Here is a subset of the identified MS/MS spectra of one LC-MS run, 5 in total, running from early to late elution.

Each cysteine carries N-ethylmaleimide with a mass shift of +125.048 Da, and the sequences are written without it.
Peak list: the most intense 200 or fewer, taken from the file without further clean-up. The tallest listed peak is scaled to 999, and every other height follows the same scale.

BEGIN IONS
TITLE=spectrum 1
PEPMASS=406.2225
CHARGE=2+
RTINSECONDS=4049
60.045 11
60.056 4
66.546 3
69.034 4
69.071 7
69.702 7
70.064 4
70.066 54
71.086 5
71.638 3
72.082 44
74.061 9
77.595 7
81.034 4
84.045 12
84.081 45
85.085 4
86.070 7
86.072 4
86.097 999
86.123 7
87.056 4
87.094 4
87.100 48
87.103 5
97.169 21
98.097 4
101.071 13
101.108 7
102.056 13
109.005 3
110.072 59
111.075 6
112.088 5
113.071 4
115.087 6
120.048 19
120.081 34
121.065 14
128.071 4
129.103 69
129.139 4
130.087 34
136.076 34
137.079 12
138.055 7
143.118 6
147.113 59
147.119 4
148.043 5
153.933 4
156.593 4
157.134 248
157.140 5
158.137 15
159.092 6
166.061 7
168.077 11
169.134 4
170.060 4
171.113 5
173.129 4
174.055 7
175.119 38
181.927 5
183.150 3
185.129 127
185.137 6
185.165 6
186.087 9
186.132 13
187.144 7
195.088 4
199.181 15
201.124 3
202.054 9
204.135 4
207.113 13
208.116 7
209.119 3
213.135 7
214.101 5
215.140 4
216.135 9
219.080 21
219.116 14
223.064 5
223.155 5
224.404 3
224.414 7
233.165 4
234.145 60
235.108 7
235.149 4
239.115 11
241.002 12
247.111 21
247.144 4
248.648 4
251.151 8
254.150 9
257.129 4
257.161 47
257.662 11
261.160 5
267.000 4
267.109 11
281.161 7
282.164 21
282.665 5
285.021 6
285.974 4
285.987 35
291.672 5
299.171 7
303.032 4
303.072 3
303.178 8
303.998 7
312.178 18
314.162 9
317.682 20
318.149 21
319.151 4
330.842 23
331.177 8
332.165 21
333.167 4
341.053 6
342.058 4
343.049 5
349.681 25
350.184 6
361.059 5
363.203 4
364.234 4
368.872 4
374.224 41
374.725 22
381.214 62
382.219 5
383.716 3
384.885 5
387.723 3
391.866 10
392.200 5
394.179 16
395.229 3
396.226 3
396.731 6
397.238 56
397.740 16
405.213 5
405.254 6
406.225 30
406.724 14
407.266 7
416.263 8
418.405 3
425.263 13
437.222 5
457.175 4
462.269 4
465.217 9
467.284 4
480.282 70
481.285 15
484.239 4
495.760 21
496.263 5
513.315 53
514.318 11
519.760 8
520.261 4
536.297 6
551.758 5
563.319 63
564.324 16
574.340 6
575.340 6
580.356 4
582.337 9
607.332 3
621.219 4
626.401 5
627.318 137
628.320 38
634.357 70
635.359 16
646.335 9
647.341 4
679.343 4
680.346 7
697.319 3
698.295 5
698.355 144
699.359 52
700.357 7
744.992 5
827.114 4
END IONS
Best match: LAM[+15.9949]VFSK - 0.99
Mods: oxidation on M3
Bond coverage: 6 of 6
Residues the ladder does not order: none
Marked peaks: 60.045 imm S, 72.082 imm V, 84.081 imm K-NH3, 85.085 imm K-NH3 13C, 86.097 imm L/I, 101.108 imm K, 120.081 imm F, 129.103 y1-H2O, 130.087 y1-NH3, 147.113 y1, 157.134 a2, 158.137 a2 13C, 185.129 b2, 207.113 FS-CO internal, 216.135 y2-H2O, 219.080 AM[+15.9949] internal, 219.116 M[+15.9949]V-CO internal, 234.145 y2, 235.108 FS internal, 235.149 y2 13C, 247.111 M[+15.9949]V internal, 247.144 VF internal, 282.164 y5-CH4SO(2+), 282.665 y5-CH4SO(2+) 13C, 314.162 y5(2+), 317.682 y6-CH4SO(2+), 318.149 AM[+15.9949]V internal, 319.151 AM[+15.9949]V internal 13C, 332.165 b3, 333.167 b3 13C, 349.681 y6(2+), 350.184 y6(2+) 13C, 363.203 y3-H2O, 374.224 prec-CH4SO(2+), 374.725 prec-CH4SO(2+) 13C, 381.214 y3, 382.219 y3 13C, 394.179 M[+15.9949]VF internal, 406.225 prec(2+), 406.724 prec(2+) 13C, 462.269 y4-H2O, 465.217 AM[+15.9949]VF internal, 480.282 y4, 481.285 y4 13C, 563.319 y5-CH4SO, 564.324 y5-CH4SO 13C, 627.318 y5, 628.320 y5 13C, 634.357 y6-CH4SO, 635.359 y6-CH4SO 13C, 680.346 y6-H2O, 698.355 y6, 699.359 y6 13C, 700.357 y6 13C2

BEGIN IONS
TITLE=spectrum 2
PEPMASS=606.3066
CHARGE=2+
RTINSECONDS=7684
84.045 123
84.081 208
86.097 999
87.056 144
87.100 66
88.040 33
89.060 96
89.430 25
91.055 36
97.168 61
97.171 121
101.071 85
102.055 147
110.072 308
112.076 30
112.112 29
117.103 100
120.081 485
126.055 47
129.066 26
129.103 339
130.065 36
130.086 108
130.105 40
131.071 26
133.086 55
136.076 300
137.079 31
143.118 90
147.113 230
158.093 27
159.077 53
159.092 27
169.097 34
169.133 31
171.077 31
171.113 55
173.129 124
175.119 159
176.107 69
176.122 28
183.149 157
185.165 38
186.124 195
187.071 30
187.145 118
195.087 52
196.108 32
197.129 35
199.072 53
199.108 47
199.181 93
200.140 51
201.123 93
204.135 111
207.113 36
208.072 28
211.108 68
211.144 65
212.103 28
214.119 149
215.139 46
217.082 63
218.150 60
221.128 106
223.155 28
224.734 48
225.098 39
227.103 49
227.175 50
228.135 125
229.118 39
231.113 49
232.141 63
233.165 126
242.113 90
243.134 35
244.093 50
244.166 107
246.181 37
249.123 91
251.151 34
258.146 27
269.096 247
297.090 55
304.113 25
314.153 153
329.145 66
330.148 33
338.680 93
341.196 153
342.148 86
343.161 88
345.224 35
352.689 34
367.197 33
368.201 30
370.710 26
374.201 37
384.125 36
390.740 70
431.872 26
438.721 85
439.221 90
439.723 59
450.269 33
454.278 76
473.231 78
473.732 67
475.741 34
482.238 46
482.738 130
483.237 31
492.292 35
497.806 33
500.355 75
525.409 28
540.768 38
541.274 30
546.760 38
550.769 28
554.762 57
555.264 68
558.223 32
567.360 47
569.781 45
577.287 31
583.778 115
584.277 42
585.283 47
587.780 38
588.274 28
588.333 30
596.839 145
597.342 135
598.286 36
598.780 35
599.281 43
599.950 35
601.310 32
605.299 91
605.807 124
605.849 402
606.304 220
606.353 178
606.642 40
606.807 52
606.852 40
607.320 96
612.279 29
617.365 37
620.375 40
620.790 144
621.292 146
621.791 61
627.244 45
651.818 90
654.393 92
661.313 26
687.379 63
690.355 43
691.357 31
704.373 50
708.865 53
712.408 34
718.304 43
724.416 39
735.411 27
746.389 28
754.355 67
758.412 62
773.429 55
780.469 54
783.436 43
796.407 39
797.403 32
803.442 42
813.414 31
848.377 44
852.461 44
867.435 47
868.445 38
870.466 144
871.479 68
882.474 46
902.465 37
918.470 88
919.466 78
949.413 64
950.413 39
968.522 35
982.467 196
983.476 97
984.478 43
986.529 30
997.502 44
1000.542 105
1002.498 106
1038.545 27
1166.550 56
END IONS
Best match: CLSESIIHGK - 0.99
Mods: only the fixed ones
Bond coverage: 8 of 9
Residues the ladder does not order: C1-L2
Marked peaks: 84.045 imm E-H2O, 84.081 imm K-NH3, 86.097 imm L/I, 87.100 imm L/I 13C, 102.055 imm E, 110.072 imm H, 129.103 y1-H2O, 130.086 y1-NH3, 130.105 y1-H2O 13C, 147.113 y1, 186.124 y2-H2O, 204.135 y2, 304.113 SES internal, 314.153 a2, 341.196 y3, 342.148 b2, 454.278 y4, 558.223 b4, 567.360 y5, 606.304 prec(2+), 606.807 prec(2+) 13C, 627.244 b5-H2O, 654.393 y6, 783.436 y7, 852.461 y8-H2O, 870.466 y8

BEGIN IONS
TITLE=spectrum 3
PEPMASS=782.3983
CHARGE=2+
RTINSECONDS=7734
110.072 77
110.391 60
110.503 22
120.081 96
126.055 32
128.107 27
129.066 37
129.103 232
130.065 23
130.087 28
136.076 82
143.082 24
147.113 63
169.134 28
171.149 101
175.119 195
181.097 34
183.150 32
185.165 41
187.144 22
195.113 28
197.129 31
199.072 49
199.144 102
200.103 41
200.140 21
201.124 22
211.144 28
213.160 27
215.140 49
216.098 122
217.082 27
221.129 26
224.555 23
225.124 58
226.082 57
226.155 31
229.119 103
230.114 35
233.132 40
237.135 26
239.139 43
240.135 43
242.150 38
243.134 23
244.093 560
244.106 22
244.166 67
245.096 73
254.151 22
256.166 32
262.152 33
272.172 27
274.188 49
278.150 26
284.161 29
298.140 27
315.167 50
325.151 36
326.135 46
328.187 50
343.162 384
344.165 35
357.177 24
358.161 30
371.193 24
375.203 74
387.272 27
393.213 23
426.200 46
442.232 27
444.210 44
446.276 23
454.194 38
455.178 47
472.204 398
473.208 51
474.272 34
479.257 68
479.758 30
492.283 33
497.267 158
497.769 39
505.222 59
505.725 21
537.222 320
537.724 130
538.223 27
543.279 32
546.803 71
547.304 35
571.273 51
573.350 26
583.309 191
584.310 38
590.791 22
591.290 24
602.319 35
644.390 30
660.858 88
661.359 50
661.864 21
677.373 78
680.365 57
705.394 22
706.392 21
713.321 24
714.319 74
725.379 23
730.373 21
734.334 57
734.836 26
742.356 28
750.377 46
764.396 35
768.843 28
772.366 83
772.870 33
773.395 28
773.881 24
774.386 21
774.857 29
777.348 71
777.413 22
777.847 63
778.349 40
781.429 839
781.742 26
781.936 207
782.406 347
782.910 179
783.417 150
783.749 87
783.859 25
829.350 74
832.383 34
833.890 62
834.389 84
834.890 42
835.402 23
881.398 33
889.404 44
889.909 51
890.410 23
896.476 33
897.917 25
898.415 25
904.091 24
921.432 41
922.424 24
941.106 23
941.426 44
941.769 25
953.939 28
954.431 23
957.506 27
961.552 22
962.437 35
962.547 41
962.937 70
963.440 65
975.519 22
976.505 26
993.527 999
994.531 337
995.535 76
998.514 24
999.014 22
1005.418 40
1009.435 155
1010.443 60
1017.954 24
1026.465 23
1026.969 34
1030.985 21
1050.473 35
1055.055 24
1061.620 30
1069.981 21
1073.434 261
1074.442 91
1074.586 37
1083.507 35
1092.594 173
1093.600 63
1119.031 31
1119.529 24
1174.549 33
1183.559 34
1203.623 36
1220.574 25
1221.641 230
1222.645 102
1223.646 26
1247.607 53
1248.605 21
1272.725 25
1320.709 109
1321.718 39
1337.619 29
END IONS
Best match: NEVEVPDHAWLVR - 0.99
Mods: none
Bond coverage: 11 of 12
Residues the ladder does not order: D7-H8
Marked peaks: 110.072 imm H, 169.134 VP-CO internal, 175.119 y1, 185.165 LV-CO internal, 197.129 VP internal, 201.124 EV-CO internal, 213.160 LV internal, 216.098 a2, 226.082 b2-H2O, 229.119 EV internal, 244.093 b2, 245.096 b2 13C, 274.188 y2, 315.167 a3, 325.151 b3-H2O, 326.135 b3-NH3, 328.187 VEV internal, 343.162 b3, 344.165 b3 13C, 358.161 EVE internal, 387.272 y3, 444.210 a4, 454.194 b4-H2O, 455.178 b4-NH3, 472.204 b4, 473.208 b4 13C, 497.267 y8(2+), 497.769 y8(2+) 13C, 543.279 a5, 546.803 y9(2+), 547.304 y9(2+) 13C, 571.273 b5, 573.350 y4, 602.319 y10-H2O(2+), 644.390 y5, 660.858 y11(2+), 661.359 y11(2+) 13C, 661.864 y11(2+) 13C2, 725.379 y12(2+), 773.395 prec-H2O(2+), 896.476 y7, 975.519 y8-H2O, 976.505 y8-NH3, 993.527 y8, 994.531 y8 13C, 995.535 y8 13C2, 1074.586 y9-H2O, 1092.594 y9, 1093.600 y9 13C, 1203.623 y10-H2O, 1221.641 y10, 1222.645 y10 13C, 1223.646 y10 13C2, 1320.709 y11, 1321.718 y11 13C

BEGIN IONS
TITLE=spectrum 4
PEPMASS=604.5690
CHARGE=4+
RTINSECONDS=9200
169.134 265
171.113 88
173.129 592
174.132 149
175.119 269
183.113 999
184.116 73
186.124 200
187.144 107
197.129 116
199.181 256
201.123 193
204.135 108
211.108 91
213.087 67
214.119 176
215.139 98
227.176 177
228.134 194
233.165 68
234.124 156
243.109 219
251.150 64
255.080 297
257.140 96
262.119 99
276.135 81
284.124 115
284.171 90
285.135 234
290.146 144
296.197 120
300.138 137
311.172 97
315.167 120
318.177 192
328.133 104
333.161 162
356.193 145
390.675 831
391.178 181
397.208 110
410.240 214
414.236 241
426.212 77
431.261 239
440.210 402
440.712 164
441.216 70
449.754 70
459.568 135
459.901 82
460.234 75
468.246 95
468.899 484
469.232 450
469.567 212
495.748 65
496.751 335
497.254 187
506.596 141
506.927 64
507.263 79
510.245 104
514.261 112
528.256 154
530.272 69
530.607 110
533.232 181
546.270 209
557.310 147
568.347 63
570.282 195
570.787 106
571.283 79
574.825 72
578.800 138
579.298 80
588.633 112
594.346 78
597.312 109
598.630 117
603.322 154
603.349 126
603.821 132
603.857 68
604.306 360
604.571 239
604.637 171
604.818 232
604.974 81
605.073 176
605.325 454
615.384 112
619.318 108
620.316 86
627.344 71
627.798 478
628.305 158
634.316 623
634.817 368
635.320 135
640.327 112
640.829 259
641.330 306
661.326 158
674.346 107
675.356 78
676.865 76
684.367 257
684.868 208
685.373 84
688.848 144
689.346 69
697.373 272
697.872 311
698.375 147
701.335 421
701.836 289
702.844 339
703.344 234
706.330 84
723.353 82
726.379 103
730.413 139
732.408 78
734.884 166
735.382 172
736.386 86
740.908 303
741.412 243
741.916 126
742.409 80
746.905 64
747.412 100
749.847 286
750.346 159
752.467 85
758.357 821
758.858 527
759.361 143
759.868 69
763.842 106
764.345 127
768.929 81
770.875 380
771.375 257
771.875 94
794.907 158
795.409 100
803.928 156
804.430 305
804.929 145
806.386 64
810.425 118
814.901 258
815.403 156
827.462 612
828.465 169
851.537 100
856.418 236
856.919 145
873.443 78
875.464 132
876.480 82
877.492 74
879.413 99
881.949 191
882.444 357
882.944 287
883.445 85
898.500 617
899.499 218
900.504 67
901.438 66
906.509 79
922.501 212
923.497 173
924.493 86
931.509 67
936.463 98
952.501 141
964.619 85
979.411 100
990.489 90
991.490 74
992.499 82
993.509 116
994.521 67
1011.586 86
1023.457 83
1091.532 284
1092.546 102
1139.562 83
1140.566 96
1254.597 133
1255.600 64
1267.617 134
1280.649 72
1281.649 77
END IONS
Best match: HFATAHDVIFQHIAPDAIINGK - 0.99
Mods: none
Bond coverage: 17 of 21
Residues the ladder does not order: H1-F2, A3-A5, G21-K22
Marked peaks: 186.124 y2-H2O, 204.135 y2, 257.140 a2, 284.124 APD internal, 285.135 b2, 318.177 y3, 333.161 b6(2+), 390.675 b7(2+), 391.178 b7(2+) 13C, 397.208 IAPD internal, 414.236 y8(2+), 431.261 y4, 440.210 b8(2+), 440.712 b8(2+) 13C, 441.216 b8(2+) 13C2, 449.754 y9(2+), 468.899 b12(3+), 469.232 b12(3+) 13C, 469.567 b12(3+) 13C2, 496.751 b9(2+), 497.254 b9(2+) 13C, 506.596 b13(3+), 506.927 b13(3+) 13C, 507.263 b13(3+) 13C2, 510.245 b5-H2O, 528.256 b5, 530.272 b14(3+), 530.607 b14(3+) 13C, 570.282 b10(2+), 570.787 b10(2+) 13C, 571.283 b10(2+) 13C2, 574.825 y11(2+), 604.571 prec(4+), 604.818 prec(4+) 13C, 605.073 prec(4+) 13C2, 605.325 prec(4+) 13C3, 615.384 y6, 634.316 b11(2+), 634.817 b11(2+) 13C, 635.320 b11(2+) 13C2, 702.844 b12(2+), 703.344 b12(2+) 13C, 730.413 y7, 768.929 y14(2+), 794.907 b14(2+), 795.409 b14(2+) 13C, 827.462 y8, 828.465 y8 13C, 879.413 b8, 898.500 y9, 899.499 y9 13C, 900.504 y9 13C2, 936.463 b17(2+), 992.499 b9, 1011.586 y10, 1139.562 b10, 1140.566 b10 13C, 1267.617 b11

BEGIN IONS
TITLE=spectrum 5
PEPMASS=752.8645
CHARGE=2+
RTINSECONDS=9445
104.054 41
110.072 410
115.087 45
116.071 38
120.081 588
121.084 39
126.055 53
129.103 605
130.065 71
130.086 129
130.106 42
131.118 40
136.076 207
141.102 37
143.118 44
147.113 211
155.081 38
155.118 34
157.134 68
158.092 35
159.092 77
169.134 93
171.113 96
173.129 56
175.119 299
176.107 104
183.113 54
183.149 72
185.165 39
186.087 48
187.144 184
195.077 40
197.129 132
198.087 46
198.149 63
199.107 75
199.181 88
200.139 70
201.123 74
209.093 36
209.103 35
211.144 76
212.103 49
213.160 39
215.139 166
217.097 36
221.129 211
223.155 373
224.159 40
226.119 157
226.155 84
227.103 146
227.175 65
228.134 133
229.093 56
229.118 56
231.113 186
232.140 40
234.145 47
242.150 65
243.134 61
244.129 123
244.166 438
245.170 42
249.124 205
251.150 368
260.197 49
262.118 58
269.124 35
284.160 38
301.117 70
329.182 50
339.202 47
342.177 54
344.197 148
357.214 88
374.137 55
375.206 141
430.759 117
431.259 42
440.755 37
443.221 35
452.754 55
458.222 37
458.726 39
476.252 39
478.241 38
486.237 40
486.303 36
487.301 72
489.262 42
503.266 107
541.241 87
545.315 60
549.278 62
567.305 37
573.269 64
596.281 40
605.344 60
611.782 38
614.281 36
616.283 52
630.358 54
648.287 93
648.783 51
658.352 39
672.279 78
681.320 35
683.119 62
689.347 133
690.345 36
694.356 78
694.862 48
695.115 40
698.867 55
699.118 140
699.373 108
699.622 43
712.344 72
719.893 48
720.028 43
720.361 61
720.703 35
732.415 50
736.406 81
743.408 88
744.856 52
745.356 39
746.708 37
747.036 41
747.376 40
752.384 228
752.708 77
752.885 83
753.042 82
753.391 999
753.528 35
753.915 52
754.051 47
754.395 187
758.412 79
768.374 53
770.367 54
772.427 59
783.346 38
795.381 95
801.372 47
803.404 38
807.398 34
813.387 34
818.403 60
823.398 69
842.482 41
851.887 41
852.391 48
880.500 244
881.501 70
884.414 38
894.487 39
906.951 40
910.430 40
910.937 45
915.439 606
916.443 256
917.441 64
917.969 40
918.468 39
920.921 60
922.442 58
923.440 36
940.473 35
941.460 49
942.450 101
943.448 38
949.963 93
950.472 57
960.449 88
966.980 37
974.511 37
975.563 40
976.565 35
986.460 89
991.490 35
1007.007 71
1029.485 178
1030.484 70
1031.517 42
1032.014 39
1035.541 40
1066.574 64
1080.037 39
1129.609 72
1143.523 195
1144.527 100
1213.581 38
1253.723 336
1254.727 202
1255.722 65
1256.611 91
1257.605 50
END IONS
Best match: FTLNNPEWQMPK - 0.99
Mods: none
Bond coverage: 9 of 11
Residues the ladder does not order: F1-T2, P6-E7
Marked peaks: 104.054 imm M, 120.081 imm F, 121.084 imm F 13C, 129.103 y1-H2O, 130.086 y1-NH3, 130.106 y1-H2O 13C, 147.113 y1, 159.092 imm W, 221.129 a2, 226.155 y2-H2O, 231.113 b2-H2O, 244.166 y2, 245.170 y2 13C, 249.124 b2, 329.182 TLN internal, 342.177 LNN internal, 344.197 b3-H2O, 375.206 y3, 458.222 y7(2+), 458.726 y7(2+) 13C, 476.252 b4, 486.237 y4-NH3, 503.266 y4, 541.241 PEWQ internal, 573.269 b5-NH3, 672.279 PEWQM internal, 689.347 y5, 690.345 y5 13C, 915.439 y7, 916.443 y7 13C, 917.441 y7 13C2, 1029.485 y8, 1030.484 y8 13C, 1143.523 y9, 1144.527 y9 13C, 1256.611 y10, 1257.605 y10 13C

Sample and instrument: The sample is from Drosophila melanogaster. The sample: strain: S2R+; material: cells; genotype: control knockdown (lacZ dsRNA). Proteins were cut into peptides with trypsin. Instrument: Q Exactive Plus, HCD.